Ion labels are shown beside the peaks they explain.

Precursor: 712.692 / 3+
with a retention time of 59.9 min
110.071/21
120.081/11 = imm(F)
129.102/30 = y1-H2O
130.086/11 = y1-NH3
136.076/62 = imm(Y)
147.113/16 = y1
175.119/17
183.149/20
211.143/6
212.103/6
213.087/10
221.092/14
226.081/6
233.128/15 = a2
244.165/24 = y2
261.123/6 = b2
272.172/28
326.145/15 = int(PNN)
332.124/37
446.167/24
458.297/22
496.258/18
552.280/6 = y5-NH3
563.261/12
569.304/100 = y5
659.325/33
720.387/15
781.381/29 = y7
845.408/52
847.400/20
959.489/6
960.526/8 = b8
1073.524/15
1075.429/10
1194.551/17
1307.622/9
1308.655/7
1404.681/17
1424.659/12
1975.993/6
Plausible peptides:
1. YPLSVRPFYTMPDPNNPK 90%
Mods: none
Theoretical neutral mass: 2135.0510 Da
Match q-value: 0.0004
Protein match: Aspartate--tRNA ligase, cytoplasmic (LOC409945, A0A7M7R6A3)
Species: Apis mellifera
Neutral mass: 2135.054 Da

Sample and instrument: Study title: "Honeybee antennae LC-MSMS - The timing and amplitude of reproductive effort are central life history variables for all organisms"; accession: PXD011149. The sample is from Apis mellifera. Proteins were proteolysed with trypsin. For these measurements the instrument was Q Exactive.